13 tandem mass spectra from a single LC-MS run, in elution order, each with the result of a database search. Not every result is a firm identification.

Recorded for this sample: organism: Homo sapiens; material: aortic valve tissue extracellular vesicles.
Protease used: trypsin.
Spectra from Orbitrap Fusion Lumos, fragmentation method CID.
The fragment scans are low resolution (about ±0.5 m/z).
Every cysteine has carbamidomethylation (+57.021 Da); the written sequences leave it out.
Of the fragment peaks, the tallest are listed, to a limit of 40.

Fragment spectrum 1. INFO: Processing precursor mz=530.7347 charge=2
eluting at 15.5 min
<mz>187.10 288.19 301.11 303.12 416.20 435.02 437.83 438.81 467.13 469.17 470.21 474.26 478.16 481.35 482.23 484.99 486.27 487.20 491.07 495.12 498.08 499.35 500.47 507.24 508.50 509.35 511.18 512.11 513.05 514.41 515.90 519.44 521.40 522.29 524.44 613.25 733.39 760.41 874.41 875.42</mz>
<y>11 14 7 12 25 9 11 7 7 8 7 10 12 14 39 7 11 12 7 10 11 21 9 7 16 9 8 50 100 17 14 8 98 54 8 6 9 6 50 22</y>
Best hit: SVNFDM[Dioxidation]TSK (probable)
Calculated monoisotopic mass: 1059.4543 Da
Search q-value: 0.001
Species: Homo sapiens
Order not shown by the fragments: M6-K9
Explained peaks: 498.08 y4+ | 613.25 y5+ | 760.41 y6+ | 874.41 y7+ | 437.83 y7++ | 487.20 y8++ | 187.10 b2+ | 301.11 b3+ | 521.40 parent-H2O++ | 875.42 y7+ isotope

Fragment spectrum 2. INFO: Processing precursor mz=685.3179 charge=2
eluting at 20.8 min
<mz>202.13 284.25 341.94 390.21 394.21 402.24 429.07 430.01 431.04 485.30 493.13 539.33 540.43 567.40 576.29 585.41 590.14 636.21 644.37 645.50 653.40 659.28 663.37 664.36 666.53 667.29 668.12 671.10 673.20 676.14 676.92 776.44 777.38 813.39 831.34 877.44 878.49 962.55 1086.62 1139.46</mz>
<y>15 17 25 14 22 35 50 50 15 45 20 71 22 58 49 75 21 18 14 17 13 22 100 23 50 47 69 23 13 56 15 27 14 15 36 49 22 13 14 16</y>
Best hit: TEM[Dioxidation]VTISDASQR (probable)
Calculated monoisotopic mass: 1368.6191 Da
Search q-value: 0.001
Species: Homo sapiens
Order not shown by the fragments: T1-E2, D8-A9, S10-R12
Explained peaks: 390.21 y3+ | 576.29 y5+ | 663.37 y6+ | 776.44 y7+ | 877.44 y8+ | 1139.46 y10+ | 394.21 b3+ | 493.13 b4+ | 676.14 parent-H2O++ | 664.36 y6+ isotope | 777.38 y7+ isotope | 878.49 y8+ isotope

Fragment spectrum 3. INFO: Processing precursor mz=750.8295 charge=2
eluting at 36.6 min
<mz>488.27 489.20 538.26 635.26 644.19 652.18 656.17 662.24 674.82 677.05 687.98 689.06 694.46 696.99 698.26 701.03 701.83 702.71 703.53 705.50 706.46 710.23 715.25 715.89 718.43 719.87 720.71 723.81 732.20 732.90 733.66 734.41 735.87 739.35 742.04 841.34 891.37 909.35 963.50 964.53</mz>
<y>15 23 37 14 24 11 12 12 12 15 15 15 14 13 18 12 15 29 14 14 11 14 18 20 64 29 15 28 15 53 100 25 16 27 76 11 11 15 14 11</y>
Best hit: VDFTEEEINNM[Dioxidation]K (outside chance)
Explained peaks: 538.26 y4+ | 909.35 y7+ | 963.50 b8+ | 742.04 parent-H2O++ | 964.53 b8+ isotope

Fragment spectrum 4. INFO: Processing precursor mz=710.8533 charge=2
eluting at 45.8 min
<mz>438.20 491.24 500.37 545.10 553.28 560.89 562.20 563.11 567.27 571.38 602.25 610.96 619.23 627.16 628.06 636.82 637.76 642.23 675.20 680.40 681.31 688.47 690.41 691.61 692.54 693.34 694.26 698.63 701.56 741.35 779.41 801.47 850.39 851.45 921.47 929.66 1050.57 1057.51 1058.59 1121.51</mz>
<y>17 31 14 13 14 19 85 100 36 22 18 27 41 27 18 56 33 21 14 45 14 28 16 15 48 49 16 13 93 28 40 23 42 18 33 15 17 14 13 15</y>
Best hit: IGEAEAAVIEAM[Dioxidation]GK (probable)
Calculated monoisotopic mass: 1419.6915 Da
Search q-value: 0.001
Species: Homo sapiens
Order not shown by the fragments: I1-E3, A11-K14
Explained peaks: 438.20 y4+ | 567.27 y5+ | 680.40 y6+ | 779.41 y7+ | 850.39 y8+ | 921.47 y9+ | 1050.57 y10+ | 1121.51 y11+ | 500.37 b5+ | 571.38 b6+ | 642.23 b7+ | 741.35 b8+ | 553.28 b6-H2O+ | 701.56 parent-H2O++ | 681.31 y6+ isotope | 851.45 y8+ isotope

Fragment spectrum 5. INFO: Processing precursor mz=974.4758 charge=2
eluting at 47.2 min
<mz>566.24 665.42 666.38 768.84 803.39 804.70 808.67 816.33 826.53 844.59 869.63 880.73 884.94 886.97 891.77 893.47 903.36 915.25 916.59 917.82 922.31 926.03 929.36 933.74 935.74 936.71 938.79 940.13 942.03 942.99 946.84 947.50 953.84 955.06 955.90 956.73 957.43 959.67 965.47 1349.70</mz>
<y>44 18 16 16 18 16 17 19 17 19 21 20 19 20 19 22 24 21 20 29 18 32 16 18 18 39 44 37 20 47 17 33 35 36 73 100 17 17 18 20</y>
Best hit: LQQTQNQVDEVVDIM[Dioxidation]R (outside chance)
Explained peaks: 566.24 y4+ | 665.42 y5+ | 893.47 y7+ | 1349.70 y11+ | 965.47 parent-H2O++

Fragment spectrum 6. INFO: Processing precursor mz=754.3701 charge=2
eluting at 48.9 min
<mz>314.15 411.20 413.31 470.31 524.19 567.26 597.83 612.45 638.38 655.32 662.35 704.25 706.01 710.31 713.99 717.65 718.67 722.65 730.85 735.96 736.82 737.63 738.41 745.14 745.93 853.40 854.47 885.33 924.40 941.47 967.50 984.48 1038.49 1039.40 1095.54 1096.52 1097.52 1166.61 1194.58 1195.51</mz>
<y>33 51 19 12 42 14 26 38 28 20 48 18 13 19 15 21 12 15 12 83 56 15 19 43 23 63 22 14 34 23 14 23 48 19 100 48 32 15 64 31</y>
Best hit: ALEVGNADDVLTM[Dioxidation]K (probable)
Calculated monoisotopic mass: 1506.7236 Da
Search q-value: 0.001
Species: Hathewaya histolytica
Order not shown by the fragments: A1-L2, T12-K14
Explained peaks: 411.20 y3+ | 524.19 y4+ | 738.41 y6+ | 853.40 y7+ | 924.40 y8+ | 1038.49 y9+ | 1095.54 y10+ | 1194.58 y11+ | 597.83 y11++ | 662.35 y12++ | 314.15 b3+ | 413.31 b4+ | 470.31 b5+ | 655.32 b7+ | 885.33 b9+ | 984.48 b10+ | 567.26 b6-NH3+ | 638.38 b7-NH3+ | 967.50 b10-NH3+ | 745.14 parent-H2O++ | 854.47 y7+ isotope | 1039.40 y9+ isotope | 1096.52 y10+ isotope | 1195.51 y11+ isotope

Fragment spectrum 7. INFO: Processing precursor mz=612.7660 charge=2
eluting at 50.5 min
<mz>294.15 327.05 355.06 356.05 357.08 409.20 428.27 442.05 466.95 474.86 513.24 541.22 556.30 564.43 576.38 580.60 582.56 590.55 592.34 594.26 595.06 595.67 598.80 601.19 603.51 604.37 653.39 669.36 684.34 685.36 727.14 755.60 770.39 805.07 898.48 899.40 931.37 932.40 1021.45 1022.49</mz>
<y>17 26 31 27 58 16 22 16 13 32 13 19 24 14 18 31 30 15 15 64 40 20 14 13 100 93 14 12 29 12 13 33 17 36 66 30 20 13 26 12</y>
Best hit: YM[Dioxidation]DVQFDFK (probable)
Calculated monoisotopic mass: 1223.5169 Da
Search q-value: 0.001
Species: Homo sapiens
Order not shown by the fragments: Y1-M2, F8-K9
Explained peaks: 294.15 y2+ | 409.20 y3+ | 556.30 y4+ | 684.34 y5+ | 898.48 y7+ | 327.05 b2+ | 442.05 b3+ | 541.22 b4+ | 669.36 b5+ | 931.37 b7+ | 513.24 a4+ | 603.51 parent-H2O++ | 685.36 y5+ isotope | 899.40 y7+ isotope | 932.40 b7+ isotope

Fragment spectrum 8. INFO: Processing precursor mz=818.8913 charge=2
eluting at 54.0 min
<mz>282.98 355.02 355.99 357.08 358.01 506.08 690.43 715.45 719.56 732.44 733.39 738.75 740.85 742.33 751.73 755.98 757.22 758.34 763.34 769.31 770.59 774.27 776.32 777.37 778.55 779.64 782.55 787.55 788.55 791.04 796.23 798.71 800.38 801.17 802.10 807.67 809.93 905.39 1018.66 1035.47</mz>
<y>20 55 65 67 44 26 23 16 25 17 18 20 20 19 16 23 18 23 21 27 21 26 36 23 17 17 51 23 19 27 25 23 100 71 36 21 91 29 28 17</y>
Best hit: LDNLM[Dioxidation]LELDGTENK (uncertain)
Explained peaks: 776.32 y7+ | 905.39 y8+ | 1018.66 y9+ | 732.44 b6+ | 758.34 y7-H2O+ | 715.45 b6-NH3+ | 809.93 parent-H2O++ | 777.37 y7+ isotope

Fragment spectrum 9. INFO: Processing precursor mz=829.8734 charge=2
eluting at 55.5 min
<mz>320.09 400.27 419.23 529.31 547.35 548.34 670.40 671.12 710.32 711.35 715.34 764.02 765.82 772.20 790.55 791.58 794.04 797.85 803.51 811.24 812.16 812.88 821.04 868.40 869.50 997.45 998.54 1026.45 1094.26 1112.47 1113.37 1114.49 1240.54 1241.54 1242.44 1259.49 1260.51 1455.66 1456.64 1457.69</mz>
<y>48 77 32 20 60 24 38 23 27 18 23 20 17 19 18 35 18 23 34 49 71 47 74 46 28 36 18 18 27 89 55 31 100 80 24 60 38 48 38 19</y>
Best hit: DGFVQDEGTM[Dioxidation]FPVGK (probable)
Calculated monoisotopic mass: 1657.7294 Da
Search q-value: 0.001
Species: Homo sapiens
Order not shown by the fragments: G2-F3, P12-V13, G14-K15
Explained peaks: 400.27 y4+ | 547.35 y5+ | 710.32 y6+ | 811.24 y7+ | 868.40 y8+ | 997.45 y9+ | 1112.47 y10+ | 1240.54 y11+ | 670.40 y12++ | 772.20 y14++ | 320.09 b3+ | 419.23 b4+ | 1259.49 b11+ | 1455.66 b13+ | 529.31 y5-H2O+ or b5-H2O+ | 821.04 parent-H2O++ | 548.34 y5+ isotope | 869.50 y8+ isotope | 998.54 y9+ isotope | 1113.37 y10+ isotope | 1241.54 y11+ isotope | 1260.51 b11+ isotope | 1456.64 b13+ isotope

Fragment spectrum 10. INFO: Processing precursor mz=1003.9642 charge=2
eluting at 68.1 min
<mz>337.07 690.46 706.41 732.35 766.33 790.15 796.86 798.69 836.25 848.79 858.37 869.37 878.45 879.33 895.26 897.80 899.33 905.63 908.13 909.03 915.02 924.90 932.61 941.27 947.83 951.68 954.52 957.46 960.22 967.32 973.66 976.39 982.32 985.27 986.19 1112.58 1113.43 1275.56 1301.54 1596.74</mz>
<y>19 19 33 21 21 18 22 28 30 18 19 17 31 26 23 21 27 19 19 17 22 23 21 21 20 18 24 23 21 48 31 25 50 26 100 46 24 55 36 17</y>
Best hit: LNEM[Dioxidation]IVYSFGDPSNNFK (outside chance)
Explained peaks: 706.41 y6+ | 878.45 y8+ | 1112.58 y10+ | 1275.56 y11+ | 947.83 y16++ | 732.35 b6+ | 895.26 b7+ | 982.32 b8+ | 1301.54 b11+ | 954.52 a8+ | 1113.43 y10+ isotope

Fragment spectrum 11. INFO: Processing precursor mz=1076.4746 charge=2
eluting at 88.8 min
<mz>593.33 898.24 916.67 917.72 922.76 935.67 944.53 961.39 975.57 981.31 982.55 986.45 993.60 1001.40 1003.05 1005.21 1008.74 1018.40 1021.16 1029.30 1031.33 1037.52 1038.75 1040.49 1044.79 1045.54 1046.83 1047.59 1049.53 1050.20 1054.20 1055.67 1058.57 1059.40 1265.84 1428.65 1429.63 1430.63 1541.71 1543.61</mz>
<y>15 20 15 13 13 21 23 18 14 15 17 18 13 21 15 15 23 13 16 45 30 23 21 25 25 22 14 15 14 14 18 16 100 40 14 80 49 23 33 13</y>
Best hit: GPDDILLGM[Dioxidation]FYDTDDASFK (uncertain)
Explained peaks: 898.24 y8+ | 1428.65 y12+ | 1541.71 y13+ | 944.53 b9+ | 593.33 b6-H2O+ | 1429.63 y12+ isotope

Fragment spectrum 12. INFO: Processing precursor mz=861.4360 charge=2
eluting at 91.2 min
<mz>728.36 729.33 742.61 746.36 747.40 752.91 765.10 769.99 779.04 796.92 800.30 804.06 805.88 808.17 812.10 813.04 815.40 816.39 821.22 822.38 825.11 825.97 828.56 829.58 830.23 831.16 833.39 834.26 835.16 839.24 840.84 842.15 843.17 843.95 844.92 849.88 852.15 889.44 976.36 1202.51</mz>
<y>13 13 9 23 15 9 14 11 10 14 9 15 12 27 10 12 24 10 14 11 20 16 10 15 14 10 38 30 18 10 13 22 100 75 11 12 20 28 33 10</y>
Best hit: YTIAALLSPYSYSTTA (uncertain)
Explained peaks: 889.44 y8+ | 976.36 y9+ | 1202.51 y11+ | 746.36 b7+ | 833.39 b8+ | 728.36 b7-H2O+ | 815.40 b8-H2O+ | 816.39 b8-H2O+ isotope

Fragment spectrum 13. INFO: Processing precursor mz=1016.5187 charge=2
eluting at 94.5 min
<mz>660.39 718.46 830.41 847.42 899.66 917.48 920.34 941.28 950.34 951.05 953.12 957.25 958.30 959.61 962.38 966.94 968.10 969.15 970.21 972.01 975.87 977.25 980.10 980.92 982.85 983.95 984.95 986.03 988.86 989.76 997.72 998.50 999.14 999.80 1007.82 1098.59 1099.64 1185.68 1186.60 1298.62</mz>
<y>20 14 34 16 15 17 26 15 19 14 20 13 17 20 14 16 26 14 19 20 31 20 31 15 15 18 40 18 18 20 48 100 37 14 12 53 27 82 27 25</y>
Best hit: DM[Dioxidation]IDNLLSPDLIDGVLTR (outside chance)
Explained peaks: 660.39 y6+ | 1098.59 y10+ | 1185.68 y11+ | 1298.62 y12+ | 847.42 b7+ | 830.41 b7-NH3+ | 917.48 b8-NH3+ | 1007.82 parent-H2O++ | 1099.64 y10+ isotope | 1186.60 y11+ isotope